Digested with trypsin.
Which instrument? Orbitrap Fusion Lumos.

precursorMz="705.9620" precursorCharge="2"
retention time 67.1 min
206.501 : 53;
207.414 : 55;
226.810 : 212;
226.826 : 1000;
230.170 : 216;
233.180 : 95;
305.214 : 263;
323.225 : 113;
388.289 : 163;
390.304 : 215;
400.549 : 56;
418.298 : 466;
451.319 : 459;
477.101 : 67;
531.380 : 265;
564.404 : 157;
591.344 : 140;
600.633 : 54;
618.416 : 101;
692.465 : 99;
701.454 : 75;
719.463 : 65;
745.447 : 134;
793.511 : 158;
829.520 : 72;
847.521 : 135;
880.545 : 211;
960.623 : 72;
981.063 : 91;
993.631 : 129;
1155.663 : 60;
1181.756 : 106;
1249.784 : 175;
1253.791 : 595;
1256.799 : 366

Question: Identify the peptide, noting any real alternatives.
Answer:
  (tmtpro)-LISTQLK(tmtpro) - 99%

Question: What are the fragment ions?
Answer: intact tag at 305.214 | a1 at 390.304 | b1 at 418.298 | y1 at 451.319 | b2 at 531.380 | y2 at 564.404 | b3 at 618.416 | y3 at 692.465 | b4-H2O at 701.454 | b4 at 719.463 | y4 at 793.511 | b5-H2O at 829.520 | b5 at 847.521 | y5 at 880.545 | y6 at 993.631

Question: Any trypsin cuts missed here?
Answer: It has none.

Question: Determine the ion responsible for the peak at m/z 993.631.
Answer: The ion y6 gives the peak at m/z 993.631; it corresponds to the last 6 residues (ISTQLK), charge 1+.

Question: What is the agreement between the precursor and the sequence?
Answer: By calculation the m/z is 705.9624, which means an error of -0.6 ppm.

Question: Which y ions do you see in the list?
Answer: y1, y2, y3, y4, y5 and y6.